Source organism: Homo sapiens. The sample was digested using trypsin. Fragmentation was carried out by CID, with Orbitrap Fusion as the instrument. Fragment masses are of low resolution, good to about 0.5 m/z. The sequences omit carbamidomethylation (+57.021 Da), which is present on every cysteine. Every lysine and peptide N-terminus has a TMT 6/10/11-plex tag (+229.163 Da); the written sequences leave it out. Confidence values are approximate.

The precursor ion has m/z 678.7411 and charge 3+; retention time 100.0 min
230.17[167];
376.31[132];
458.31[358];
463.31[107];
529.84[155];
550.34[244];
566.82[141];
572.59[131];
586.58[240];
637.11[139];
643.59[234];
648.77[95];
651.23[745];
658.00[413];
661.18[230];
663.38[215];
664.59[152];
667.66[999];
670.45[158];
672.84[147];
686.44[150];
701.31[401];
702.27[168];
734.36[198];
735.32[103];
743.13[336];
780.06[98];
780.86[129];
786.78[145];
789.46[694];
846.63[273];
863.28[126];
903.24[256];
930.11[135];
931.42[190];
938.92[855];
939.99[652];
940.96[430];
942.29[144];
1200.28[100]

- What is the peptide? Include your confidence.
  LDQDKIEALSSK (firm)

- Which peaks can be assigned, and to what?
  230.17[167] [?];
376.31[132] [y1];
458.31[358] [b2];
463.31[107] [y2];
529.84[155] [b5 2+];
550.34[244] [y3];
566.82[141] [?];
572.59[131] [?];
586.58[240] [b6 2+];
637.11[139] [?];
643.59[234] [?];
648.77[95] [?];
651.23[745] [b7 2+];
658.00[413] [?];
661.18[230] [?];
663.38[215] [y4];
664.59[152] [?];
667.66[999] [y8 2+];
670.45[158] [?];
672.84[147] [precursor-H2O 3+];
686.44[150] [b8 2+];
701.31[401] [b4];
702.27[168] [b4 isotope];
734.36[198] [y5];
735.32[103] [y5 isotope];
743.13[336] [b9 2+];
780.06[98] [y10-H2O 2+];
780.86[129] [?];
786.78[145] [b10 2+];
789.46[694] [y10 2+];
846.63[273] [y11 2+];
863.28[126] [?];
903.24[256] [?];
930.11[135] [?];
931.42[190] [?];
938.92[855] [?];
939.99[652] [?];
940.96[430] [?];
942.29[144] [?];
1200.28[100] [?]

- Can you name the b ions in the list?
  b2, b4, b5, b6, b7, b8, b9 and b10.